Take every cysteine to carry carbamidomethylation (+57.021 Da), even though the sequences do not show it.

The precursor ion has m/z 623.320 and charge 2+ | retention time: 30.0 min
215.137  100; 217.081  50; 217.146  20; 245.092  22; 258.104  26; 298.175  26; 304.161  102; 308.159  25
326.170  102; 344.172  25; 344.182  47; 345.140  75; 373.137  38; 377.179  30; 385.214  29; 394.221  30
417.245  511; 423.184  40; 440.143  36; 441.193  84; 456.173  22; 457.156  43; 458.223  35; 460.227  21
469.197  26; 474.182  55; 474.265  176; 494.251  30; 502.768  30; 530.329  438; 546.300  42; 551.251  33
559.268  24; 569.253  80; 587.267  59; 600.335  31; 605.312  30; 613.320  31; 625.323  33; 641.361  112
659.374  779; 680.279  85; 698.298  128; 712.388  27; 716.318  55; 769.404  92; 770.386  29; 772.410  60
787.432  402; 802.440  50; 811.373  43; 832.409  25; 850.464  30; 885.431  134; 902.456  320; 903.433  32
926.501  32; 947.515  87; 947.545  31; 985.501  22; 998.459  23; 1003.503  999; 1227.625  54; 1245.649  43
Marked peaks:
y2 304.161
y3 417.245
y4 530.329
y5 659.374
y6 787.432
y6++ 394.221
y7 902.456
y8 1003.503
b3 344.182
b5 587.267
b6 716.318
y5-H2O 641.361
y6-H2O++ 385.214
y7-NH3 885.431
y8-H2O 985.501
b3-H2O 326.170
b4-H2O 441.193
b5-H2O 569.253
b6-H2O 698.298
b7-H2O 811.373
a2 215.137
a5 559.268
internal TD 217.081
internal TDQ 345.140
internal DQE 373.137
internal ITDQ 458.223
internal TDQE 474.182
Putative peptide: EITDQEILER
How sure: 99%
Competing matches: none
PTMs: none; Formula: C52H88N14O21; Calculated mass: 1244.6248 Da; Matched intensity: 76%; Backbone bonds with an ion: 7 of 9; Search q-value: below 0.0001; Source protein: Multifunctional fatty acid oxidation complex subunit alpha FadJ (fadJ, A0A0H3CEI3); Residues: 600-609; Species: Caulobacter vibrioides; Observed mass: 1244.625 Da; Order not fixed by the main ion series: E1-I2, E9-R10

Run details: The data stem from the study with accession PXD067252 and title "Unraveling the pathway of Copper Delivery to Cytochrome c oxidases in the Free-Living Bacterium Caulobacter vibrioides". In terms of species, the sample is from Caulobacter vibrioides NA1000. Recorded for this sample: strain: NA1000; material: whole cells. Digestion of the proteins employed trypsin. Source instrument: timsTOF Pro.